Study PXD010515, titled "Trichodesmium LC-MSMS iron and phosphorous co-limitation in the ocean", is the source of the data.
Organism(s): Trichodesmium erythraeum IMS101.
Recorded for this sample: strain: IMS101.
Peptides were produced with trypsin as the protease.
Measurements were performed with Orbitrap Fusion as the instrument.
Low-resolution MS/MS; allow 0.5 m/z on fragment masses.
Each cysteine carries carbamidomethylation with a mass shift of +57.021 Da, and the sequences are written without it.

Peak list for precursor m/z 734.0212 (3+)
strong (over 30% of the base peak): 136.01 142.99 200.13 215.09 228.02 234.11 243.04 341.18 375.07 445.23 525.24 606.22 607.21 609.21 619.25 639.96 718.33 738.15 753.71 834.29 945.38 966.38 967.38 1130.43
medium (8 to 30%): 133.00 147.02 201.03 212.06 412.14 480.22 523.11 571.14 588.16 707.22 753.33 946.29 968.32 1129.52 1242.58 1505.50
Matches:
#1 LGTMGEYGTPNIDIEEGYIK [fairly confident]
Modifications: none
Formula: C97H150N22O34S
Error: +0.6 ppm
Explained intensity: 25%
Organism: Trichodesmium erythraeum
Measured neutral mass: 2199.042 Da
Residues the ladder does not order: L1-I12, D13-I14, Y18-I19
Explained peaks:
imm. Y: 136.01
a2: 142.99
y1: 147.02
y3(2+): 212.06
y4: 480.22
b6-H2O: 571.14
y10-H2O(2+): 588.16
y5: 609.21
y6: 738.15
y8: 966.38